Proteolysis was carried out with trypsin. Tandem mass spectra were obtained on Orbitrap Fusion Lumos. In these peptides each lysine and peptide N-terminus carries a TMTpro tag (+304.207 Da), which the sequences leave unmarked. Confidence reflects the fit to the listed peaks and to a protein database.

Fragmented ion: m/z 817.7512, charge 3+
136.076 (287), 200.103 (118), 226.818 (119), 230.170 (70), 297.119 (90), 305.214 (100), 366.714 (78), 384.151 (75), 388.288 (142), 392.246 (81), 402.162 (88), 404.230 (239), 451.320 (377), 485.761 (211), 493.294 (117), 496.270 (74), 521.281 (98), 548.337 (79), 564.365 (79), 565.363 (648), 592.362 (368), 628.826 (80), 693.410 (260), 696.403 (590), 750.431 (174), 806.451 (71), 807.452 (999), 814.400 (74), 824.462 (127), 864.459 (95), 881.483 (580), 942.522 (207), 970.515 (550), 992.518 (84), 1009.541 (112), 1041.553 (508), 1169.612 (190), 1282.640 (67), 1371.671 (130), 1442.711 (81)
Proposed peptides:
- STVTGGYAQSDAQGQMNK (prob. 99%)
Chemical formula: C90[13C]14H169N25[15N]4O36S; Calculated monoisotopic mass: 2450.2357 Da; Explained intensity: 84%; Observed mass: 2450.232 Da; Order not shown by the fragments: S10-D11
Assigned peaks:
- 136.08: Y immonium
- 200.10: int(AQ)
- 305.21: tag ion
- 392.25: b1
- 402.16: int(AQSD)
- 451.32: y1
- 493.29: b2
- 548.34: y2-NH3
- 564.37: a3
- 565.36: y2
- 592.36: b3
- 693.41: b4
- 696.40: y3
- 750.43: b5
- 806.45: y4-H2O
- 807.45: b6
- 824.46: y4
- 864.46: y5-NH3
- 881.48: y5
- 942.52: a7
- 970.52: b7
- 992.52: y6-NH3
- 1009.54: y6
- 1041.55: b8
- 1169.61: b9
- 1282.64: y9
- 1371.67: b11
- 1442.71: b12